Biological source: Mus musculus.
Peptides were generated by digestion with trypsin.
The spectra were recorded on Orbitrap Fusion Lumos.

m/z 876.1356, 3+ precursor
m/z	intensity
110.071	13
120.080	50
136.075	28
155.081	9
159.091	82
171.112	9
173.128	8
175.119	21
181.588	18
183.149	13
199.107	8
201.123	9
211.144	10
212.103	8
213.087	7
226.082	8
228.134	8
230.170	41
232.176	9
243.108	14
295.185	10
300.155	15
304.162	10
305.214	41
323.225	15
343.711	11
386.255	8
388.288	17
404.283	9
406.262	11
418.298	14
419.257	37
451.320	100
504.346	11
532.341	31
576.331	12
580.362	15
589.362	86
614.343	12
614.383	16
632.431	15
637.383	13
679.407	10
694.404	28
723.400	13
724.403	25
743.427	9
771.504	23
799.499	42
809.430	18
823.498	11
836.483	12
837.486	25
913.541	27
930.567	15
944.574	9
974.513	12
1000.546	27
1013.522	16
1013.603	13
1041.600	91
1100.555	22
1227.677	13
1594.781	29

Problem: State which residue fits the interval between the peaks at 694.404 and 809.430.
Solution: Delta = 115.026; match: aspartate (D) (residue mass 115.027).

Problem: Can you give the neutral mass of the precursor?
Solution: Result 2625.385 Da; calc: (m/z − 1.00728) × 3.

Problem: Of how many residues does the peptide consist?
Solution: It has 18 residues.

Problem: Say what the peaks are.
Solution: 451.320 -> y1 +K(+304.21); 580.362 -> y2 +E; 637.383 -> y3 +G; 694.404 -> y4 +G; 809.430 -> y5 +D; 1013.522 -> y7 +GF; 1100.555 -> y8 +S; 419.257 -> b1 +(+304.21)-N; 532.341 -> b2 +L; 589.362 -> b3 +G; 799.499 -> b5 +PI; 913.541 -> b6 +N; 1041.600 -> b7 +Q; 1227.677 -> b8 +W; 504.346 -> a2; 771.504 -> a5; 1013.603 -> a7; 155.081 -> GP internal; 171.112 -> LG internal; 173.128 -> LS-CO internal; 183.149 -> PI-CO internal; 201.123 -> LS internal; 211.144 -> PI internal; 228.134 -> IN internal; 243.108 -> NQ internal; 120.080 -> imm(F); 159.091 -> imm(W); 305.214 -> whole tag

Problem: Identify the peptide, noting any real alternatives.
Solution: (+304.21)-NLGPINQWWLSGFDGGEK(+304.21) [99%]
Probably co-isolated: (+304.21)-DGVFLYFEDNAGVIVNNK(+304.21) [z=3] - 576.331 -> b3; 679.407 -> y3; 723.400 -> b4; 836.483 -> b5